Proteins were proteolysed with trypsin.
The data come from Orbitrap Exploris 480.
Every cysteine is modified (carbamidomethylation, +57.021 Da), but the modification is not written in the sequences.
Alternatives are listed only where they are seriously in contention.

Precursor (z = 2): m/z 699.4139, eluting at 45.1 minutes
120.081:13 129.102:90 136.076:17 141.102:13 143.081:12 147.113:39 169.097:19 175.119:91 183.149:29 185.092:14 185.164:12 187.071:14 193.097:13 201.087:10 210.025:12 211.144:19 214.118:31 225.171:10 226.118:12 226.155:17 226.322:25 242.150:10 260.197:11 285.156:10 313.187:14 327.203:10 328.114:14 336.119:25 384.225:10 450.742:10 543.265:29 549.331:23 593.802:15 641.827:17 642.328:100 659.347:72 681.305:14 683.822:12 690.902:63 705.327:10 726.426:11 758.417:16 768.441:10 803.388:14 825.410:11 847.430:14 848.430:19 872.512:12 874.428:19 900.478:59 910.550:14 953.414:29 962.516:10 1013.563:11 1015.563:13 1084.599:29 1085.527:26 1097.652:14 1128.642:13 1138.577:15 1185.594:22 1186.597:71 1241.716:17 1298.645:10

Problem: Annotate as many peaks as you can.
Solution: 175.12 y1, 690.90 p-NH3(2+), 726.43 b7, 768.44 y7-H2O, 910.55 b9, 1015.56 y10, 1128.64 y11, 1241.72 y12

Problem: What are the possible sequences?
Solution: RIIAASNIALAER (confidence 0.99)